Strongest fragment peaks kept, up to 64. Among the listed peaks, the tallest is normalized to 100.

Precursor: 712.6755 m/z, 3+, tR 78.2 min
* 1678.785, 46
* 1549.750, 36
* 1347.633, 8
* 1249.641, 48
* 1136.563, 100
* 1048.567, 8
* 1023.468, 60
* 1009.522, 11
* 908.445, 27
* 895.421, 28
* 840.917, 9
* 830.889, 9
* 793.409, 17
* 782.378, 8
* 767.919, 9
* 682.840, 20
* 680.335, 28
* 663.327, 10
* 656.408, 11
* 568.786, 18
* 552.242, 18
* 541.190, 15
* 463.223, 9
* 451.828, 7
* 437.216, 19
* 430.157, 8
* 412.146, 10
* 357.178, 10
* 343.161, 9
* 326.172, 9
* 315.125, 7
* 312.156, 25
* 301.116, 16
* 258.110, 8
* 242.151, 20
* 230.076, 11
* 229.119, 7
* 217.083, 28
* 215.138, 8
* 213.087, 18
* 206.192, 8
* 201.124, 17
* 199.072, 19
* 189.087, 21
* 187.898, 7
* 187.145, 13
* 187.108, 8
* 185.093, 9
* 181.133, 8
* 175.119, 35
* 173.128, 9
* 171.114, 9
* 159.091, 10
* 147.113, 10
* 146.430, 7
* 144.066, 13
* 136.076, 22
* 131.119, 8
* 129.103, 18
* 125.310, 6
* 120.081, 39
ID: DTLQEANDILN(+0.98)N(+0.98)LKDFDR (very high, 99%)
PTMs: deamidation on N11 and deamidation on N12 | Chemical formula: C90H142N24O36 | Monoisotopic mass: 2135.0019 Da | Explained intensity: 72% | Bonds covered: 13 of 17 | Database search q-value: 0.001 | Source protein: Laminin subunit gamma-1 (LAMC1, P11047) | Organism: Homo sapiens | Measured neutral mass: 2135.005 Da
What each peak is:
mz,ion
1136.56,y9
1023.47,y8
1249.64,y10
1678.79,y14
120.08,imm(F)
1549.75,y13
175.12,y1
895.42,y15-NH3++
217.08,b2
680.34,y5
908.45,y7
312.16,b3-H2O
189.09,a2
242.15,internal LQ
682.84,y11++
199.07,b2-H2O
437.22,y3
568.79,y9++
552.24,y4
201.12,internal DI-CO
793.41,y6
301.12,internal AND
187.15,internal TL-CO
230.08,internal ND
830.89,y14-H2O++
343.16,internal NDI
1347.63,y11-NH3
430.16,internal EAND
258.11,internal QE
215.14,internal TL
229.12,internal DI

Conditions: Taxonomy: Homo sapiens. The digestion used trypsin.